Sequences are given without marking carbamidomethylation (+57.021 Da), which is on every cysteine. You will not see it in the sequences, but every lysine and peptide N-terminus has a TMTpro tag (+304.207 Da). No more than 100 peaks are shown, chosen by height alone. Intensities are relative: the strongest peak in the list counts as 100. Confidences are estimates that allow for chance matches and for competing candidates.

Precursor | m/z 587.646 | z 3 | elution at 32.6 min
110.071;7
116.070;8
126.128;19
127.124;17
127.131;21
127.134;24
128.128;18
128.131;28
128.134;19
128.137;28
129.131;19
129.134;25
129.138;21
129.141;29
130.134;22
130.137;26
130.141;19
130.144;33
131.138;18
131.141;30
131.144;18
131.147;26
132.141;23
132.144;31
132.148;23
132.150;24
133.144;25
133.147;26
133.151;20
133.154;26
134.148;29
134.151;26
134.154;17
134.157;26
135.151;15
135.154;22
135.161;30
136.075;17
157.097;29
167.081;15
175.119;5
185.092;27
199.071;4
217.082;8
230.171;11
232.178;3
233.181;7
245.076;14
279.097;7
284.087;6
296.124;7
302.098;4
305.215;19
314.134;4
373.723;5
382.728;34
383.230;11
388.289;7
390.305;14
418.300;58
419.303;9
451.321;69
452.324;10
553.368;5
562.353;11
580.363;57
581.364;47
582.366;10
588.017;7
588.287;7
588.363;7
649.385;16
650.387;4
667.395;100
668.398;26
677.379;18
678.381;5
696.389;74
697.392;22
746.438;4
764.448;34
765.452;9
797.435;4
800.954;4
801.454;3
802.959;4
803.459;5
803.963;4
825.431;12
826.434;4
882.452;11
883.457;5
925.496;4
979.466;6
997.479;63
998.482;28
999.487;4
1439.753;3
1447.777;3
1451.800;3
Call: LYDEGDPSEK (confidence 99%)
Mods: only the fixed ones
Theoretical neutral mass: 1759.9125 Da
Intensity explained: 90%
Bond coverage: 8 of 9
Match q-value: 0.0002
Protein: Nucleus accumbens-associated protein 1 (NACC1, Q96RE7)
Position in protein: 359-368
Protein's organism: Homo sapiens
Peak annotations: reporter ion (126.128); reporter ion (127.124); reporter ion (127.131); reporter ion (127.134); reporter ion (128.128); reporter ion (128.131); reporter ion (128.134); reporter ion (128.137); reporter ion (129.131); reporter ion (129.134); reporter ion (129.138); reporter ion (129.141); reporter ion (130.134); reporter ion (130.137); reporter ion (130.141); reporter ion (130.144); reporter ion (131.138); reporter ion (131.141); reporter ion (131.144); reporter ion (131.147); reporter ion (132.141); reporter ion (132.144); reporter ion (132.148); reporter ion (132.150); reporter ion (133.144); reporter ion (133.147); reporter ion (133.151); reporter ion (133.154); reporter ion (134.148); reporter ion (134.151); reporter ion (134.154); reporter ion (134.157); reporter ion (135.151); reporter ion (135.154); reporter ion (135.161); immonium Y (136.075); int(PS-CO) (157.097); int(PS-H2O) (167.081); int(PS) (185.092); int(SE-H2O) (199.071); int(SE) (217.082); int(DE) (245.076); int(YD) (279.097); int(DEG-H2O) (284.087); int(PSE-H2O) (296.124); int(DEG) (302.098); cleaved tag (305.215); int(PSE) (314.134); y(4)-H2O++ (373.723); y(4)++ (382.728); y(4)++ M+1 (383.230); a(1) (390.305); b(1) (418.300); b(1) M+1 (419.303); y(1) (451.321); y(1) M+1 (452.324); a(2) (553.368); y(2)-H2O (562.353); y(2) (580.363); y(3)-H2O (649.385); y(3)-H2O M+1 (650.387); y(3) (667.395); y(3) M+1 (668.398); b(3) (696.389); b(3) M+1 (697.392); y(4)-H2O (746.438); y(4) (764.448); y(4) M+1 (765.452); a(4) (797.435); b(4) (825.431); b(4) M+1 (826.434); b(5) (882.452); b(5) M+1 (883.457); b(6)-H2O (979.466); b(6) (997.479); b(6) M+1 (998.482); b(6) M+2 (999.487)

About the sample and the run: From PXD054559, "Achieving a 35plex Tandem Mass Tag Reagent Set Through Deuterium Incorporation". Material from Homo sapiens was analysed. Sample details: material: cells. enzyme=trypsin. Fragment ions were generated by HCD.